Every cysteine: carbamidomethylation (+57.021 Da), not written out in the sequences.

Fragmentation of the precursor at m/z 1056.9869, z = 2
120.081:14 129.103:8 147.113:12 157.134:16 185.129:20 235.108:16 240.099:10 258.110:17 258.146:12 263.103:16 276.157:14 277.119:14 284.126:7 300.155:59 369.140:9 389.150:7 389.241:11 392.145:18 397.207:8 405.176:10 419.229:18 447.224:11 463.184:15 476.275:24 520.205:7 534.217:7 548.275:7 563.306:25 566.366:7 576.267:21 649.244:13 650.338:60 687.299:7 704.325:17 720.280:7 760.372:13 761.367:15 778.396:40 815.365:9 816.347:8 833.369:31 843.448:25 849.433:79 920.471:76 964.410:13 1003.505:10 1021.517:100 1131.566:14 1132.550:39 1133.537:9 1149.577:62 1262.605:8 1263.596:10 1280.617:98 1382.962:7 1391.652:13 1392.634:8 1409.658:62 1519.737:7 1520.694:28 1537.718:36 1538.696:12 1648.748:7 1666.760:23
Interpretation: ALDFEQEMQTAAQSSSIEK, firm, 99%
Modifications: none | Precursor error: -4.2 ppm | Share of listed intensity explained: 90% | Cleavages seen: 17 of 18 | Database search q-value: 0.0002 | Source protein: Actin (ACT1, P60010) | Taxon: Saccharomyces cerevisiae | Measured neutral mass: 2111.959 Da
Annotated peaks:
120.081 14 imm(F)
129.103 8 y(1)-H2O
147.113 12 y(1)
157.134 16 a(2)
185.129 20 b(2)
235.108 16 int(DF-CO)
240.099 10 int(EQ-H2O)
258.110 17 int(EQ)
258.146 12 y(2)-H2O
263.103 16 int(DF)
276.157 14 y(2)
277.119 14 int(FE)
284.126 7 ?
300.155 59 b(3)
369.140 9 ?
389.150 7 int(QEM)
389.241 11 y(3)
392.145 18 int(DFE)
397.207 8 ?
405.176 10 int(FEQ)
419.229 18 a(4)
447.224 11 b(4)
463.184 15 ?
476.275 24 y(4)
520.205 7 int(DFEQ)
534.217 7 int(FEQE)
548.275 7 a(5)
563.306 25 y(5)
566.366 7 ?
576.267 21 b(5)
649.244 13 ?
650.338 60 y(6)
687.299 7 b(6)-NH3
704.325 17 b(6)
720.280 7 ?
760.372 13 ?
761.367 15 y(7)-NH3
778.396 40 y(7)
815.365 9 b(7)-H2O
816.347 8 b(7)-NH3
833.369 31 b(7)
843.448 25 ?
849.433 79 y(8)
920.471 76 y(9)
964.410 13 b(8)
1003.505 10 y(10)-H2O
1021.517 100 y(10)
1131.566 14 y(11)-H2O
1132.550 39 y(11)-NH3
1133.537 9 ?
1149.577 62 y(11)
1262.605 8 y(12)-H2O
1263.596 10 y(12)-NH3
1280.617 98 y(12)
1382.962 7 ?
1391.652 13 y(13)-H2O
1392.634 8 y(13)-NH3
1409.658 62 y(13)
1519.737 7 ?
1520.694 28 y(14)-NH3
1537.718 36 y(14)
1538.696 12 ?
1648.748 7 y(15)-H2O
1666.760 23 y(15)

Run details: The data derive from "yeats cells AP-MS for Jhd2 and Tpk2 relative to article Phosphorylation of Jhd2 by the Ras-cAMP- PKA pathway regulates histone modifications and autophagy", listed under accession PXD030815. The sample was taken from Saccharomyces cerevisiae. Conditions of this sample: material: affinity-purified protein complexes from cell lysate; medium: YPD rich medium; time: grown to OD600 1.0; extract: anti-FLAG or IgG bead affinity purification, on-bead trypsin digest. Digestion: trypsin. Note that the data were acquired on Q Exactive HF with HCD fragmentation.